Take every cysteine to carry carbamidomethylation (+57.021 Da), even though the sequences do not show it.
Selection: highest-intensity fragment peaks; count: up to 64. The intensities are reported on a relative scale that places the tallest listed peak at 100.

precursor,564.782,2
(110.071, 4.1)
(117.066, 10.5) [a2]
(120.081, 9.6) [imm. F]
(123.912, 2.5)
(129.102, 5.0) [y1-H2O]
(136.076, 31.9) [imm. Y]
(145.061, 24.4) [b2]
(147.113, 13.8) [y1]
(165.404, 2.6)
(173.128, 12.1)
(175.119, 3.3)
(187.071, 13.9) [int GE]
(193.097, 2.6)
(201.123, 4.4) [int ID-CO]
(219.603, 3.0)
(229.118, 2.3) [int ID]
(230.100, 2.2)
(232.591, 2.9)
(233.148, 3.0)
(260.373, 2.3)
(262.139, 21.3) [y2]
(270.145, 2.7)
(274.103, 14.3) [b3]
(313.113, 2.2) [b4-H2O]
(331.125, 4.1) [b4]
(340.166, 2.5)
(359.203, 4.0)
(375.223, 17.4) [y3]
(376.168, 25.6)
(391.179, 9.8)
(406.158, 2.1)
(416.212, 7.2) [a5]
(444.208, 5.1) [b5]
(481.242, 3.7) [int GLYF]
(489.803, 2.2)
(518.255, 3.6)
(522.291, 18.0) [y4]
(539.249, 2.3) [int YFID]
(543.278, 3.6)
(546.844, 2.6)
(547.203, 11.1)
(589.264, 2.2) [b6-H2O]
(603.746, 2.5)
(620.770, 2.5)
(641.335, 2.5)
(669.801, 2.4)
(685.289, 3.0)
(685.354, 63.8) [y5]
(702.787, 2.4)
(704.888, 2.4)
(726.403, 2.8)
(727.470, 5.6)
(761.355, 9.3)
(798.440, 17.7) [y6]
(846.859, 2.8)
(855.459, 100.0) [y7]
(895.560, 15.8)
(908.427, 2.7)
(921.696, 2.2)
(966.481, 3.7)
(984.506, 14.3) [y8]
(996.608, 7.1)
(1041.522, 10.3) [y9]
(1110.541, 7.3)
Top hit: SGEGLYFIDK (high)
Formula: C52H77N11O17
Theoretical neutral mass: 1127.5499 Da
Intensity explained: 69%
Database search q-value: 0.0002

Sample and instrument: Cleaved with trypsin. Recorded on Orbitrap Fusion Lumos. Peaks come from MaxQuant's processed lists, in which most multiply charged fragments are given as 1+.